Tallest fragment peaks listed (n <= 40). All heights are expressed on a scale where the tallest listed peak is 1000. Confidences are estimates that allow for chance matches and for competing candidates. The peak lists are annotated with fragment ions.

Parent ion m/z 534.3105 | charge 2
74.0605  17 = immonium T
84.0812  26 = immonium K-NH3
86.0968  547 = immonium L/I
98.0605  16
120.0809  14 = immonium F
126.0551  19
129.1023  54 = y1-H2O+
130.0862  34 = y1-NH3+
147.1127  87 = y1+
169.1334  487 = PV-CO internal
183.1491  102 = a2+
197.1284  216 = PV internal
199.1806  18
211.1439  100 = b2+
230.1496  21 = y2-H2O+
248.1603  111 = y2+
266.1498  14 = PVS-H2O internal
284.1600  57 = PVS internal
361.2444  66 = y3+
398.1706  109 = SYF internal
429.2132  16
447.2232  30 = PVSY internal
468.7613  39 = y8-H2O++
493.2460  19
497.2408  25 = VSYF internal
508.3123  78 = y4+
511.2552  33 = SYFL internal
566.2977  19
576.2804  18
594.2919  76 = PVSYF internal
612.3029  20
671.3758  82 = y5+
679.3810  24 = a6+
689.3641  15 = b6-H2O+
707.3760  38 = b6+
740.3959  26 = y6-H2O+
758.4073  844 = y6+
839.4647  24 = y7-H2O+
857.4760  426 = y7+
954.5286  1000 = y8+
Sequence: IPVSYFLTK [high]
Mods: none
Formula: C53H82N10O13
Theoretical neutral mass: 1066.6063 Da
Bond coverage: 8 of 8
Protein match: Small-conductance mechanosensitive ion channel MscS (NCAV_1320, A0A2K5AS57)
Location: 41-49
Observed mass: 1066.606 Da
Order not shown by the fragments: none

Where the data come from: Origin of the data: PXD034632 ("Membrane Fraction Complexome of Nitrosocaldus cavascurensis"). This one is from Candidatus Nitrosocaldus cavascurensis. Recorded for this sample: material: cell membrane fraction; medium: freshwater medium with 1 mM ammonium chloride and 1 mM pyruvate; setting: bioreactor batch culture at 68 °C, pH 7.0; extract: n-dodecyl-beta-D-maltoside solubilized membrane proteins, blue-native PAGE gel bands. Protease for the digest: trypsin. Data acquired on Q Exactive HF. Where isotope peaks gave a fragment's charge, it was converted to its singly charged m/z.